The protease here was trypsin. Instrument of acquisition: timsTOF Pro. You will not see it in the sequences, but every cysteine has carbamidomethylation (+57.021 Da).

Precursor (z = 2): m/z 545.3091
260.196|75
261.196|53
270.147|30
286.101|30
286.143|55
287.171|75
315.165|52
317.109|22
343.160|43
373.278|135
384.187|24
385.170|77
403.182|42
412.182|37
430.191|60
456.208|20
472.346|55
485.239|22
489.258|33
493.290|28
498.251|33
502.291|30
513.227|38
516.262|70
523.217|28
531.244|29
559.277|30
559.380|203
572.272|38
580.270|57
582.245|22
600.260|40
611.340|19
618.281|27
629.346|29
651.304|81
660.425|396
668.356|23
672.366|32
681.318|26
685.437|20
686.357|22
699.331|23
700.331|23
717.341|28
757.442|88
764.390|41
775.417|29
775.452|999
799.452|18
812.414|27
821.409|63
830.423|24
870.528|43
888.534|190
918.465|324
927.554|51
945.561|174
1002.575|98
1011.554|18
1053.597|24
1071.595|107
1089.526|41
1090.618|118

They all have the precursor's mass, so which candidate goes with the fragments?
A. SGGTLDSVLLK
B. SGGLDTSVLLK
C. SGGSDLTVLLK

B.

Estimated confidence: 99%
Fragment matches:
ion	m/z
y7	775.45
y6	660.43
y5	559.38
y8	888.53
y9	945.56
y3	373.28
y10	1002.58
y7-H2O	757.44
a4	287.17
y2	260.20
b5	430.19
y4	472.35
b4	315.17
y9-H2O	927.55
y8-H2O	870.53
internal-GGLD	343.16
internal-DTSV	403.18
b7-H2O	600.26
b6-H2O	513.23
b5-H2O	412.18
b6	531.24
b8	717.34
b7	618.28
b9-H2O	812.41
b9	830.42
b8-H2O	699.33